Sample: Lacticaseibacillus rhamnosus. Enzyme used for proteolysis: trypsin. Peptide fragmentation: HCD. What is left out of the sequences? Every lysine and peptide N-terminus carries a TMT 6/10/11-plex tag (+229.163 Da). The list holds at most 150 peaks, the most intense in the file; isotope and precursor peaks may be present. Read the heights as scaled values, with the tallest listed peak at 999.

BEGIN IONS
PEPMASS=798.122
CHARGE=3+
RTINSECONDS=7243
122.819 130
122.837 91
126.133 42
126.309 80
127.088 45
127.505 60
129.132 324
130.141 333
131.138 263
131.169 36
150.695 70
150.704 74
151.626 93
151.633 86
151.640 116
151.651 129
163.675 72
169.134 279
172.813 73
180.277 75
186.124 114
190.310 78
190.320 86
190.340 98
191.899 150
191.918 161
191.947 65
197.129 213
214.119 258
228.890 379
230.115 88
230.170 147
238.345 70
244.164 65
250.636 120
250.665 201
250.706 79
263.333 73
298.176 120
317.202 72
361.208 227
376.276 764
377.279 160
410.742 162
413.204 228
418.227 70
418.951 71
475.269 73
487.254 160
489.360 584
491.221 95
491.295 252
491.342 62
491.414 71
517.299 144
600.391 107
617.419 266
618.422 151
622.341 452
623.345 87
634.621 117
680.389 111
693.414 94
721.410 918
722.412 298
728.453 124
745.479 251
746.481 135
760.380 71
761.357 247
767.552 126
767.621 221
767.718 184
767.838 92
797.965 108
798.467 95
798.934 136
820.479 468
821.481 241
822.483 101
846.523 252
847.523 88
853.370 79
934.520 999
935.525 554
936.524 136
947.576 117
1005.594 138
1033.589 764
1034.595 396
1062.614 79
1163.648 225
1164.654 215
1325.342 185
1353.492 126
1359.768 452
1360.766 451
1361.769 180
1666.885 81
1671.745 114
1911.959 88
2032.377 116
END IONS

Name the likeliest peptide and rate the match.
SGTFVVNVPVTDTTQQIK (0.99)

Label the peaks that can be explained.
y1 +K: 376.276
y2 +I: 489.360
y3 +Q: 617.419
y4 +Q: 745.479
y5 +T: 846.523
y6 +T: 947.576
y8 +TD: 1163.648
y10 +PV: 1359.768
y10^2: 680.389
b1 +S: 317.202
b3 +GT: 475.269
b4 +F: 622.341
b5 +V: 721.410
b6 +V: 820.479
b7 +N: 934.520
b8 +V: 1033.589
y3-NH3: 600.391
y4-NH3: 728.453
a5: 693.414
a8: 1005.594
VP-CO internal: 169.134
VN-CO internal: 186.124
VP internal: 197.129
VN internal: 214.119
TQ internal: 230.115
PVT internal: 298.176
PVTD internal: 413.204
intact tag: 230.170
reporter ion: 126.133
reporter ion: 129.132
reporter ion: 130.141
reporter ion: 131.138
y1+i: 377.279
y3+i: 618.422
b4+i: 623.345
b5+i: 722.412
y4+i: 746.481
b6+i: 821.481
b6+2i: 822.483
y5+i: 847.523
b7+i: 935.525
b7+2i: 936.524
b8+i: 1034.595
y8+i: 1164.654
y10+i: 1360.766
y10+2i: 1361.769

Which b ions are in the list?
b1, b3, b4, b5, b6, b7 and b8.

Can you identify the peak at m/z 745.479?
At m/z 745.479 the ion is y4, which denotes the last 4 residues (QQIK), charge 1+.

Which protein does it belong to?
Lipoprotein (BWR10_06545, A0A807REE4), residues 64 to 81; it is shared, with other genes numbering 3.

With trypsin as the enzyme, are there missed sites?
No site was missed.